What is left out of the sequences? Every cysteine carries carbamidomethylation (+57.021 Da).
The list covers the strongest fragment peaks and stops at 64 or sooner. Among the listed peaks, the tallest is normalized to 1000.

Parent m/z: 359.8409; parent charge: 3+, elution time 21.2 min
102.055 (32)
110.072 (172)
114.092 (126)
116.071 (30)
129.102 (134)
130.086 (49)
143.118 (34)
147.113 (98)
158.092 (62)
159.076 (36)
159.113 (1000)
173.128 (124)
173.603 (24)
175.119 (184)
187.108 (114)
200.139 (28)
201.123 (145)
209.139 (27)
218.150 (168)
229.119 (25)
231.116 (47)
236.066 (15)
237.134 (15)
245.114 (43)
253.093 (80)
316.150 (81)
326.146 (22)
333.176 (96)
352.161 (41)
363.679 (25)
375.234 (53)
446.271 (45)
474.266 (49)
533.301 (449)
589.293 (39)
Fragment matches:
102.055 → imm(E)
110.072 → imm(H)
158.092 → y1-NH3
175.119 → y1
245.114 → b4++
253.093 → b2
352.161 → b3
363.679 → y6++
474.266 → y4
589.293 → y5
Plausible peptides:
1. DHVHDLGER: confident, 99%
Mods: none
Monoisotopic mass: 1076.4999 Da
Explained intensity: 20%
Cleavages seen: 5 of 8
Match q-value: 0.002
Protein match: DNA protection during starvation protein (dps, Q55024)
Protein's organism: Synechococcus elongatus
Residues the ladder does not order: D1-H2, L6-E8

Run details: Biological source: Synechococcus elongatus PCC 7942 = FACHB-805. Sample details: strain: PCC 7942; material: isolated thylakoid membranes; genotype: wild type; medium: BG11; treatment: growth light (40 µmol photons m-2 s-1); time: 14 days. The protease here was trypsin. These spectra were measured on Q Exactive.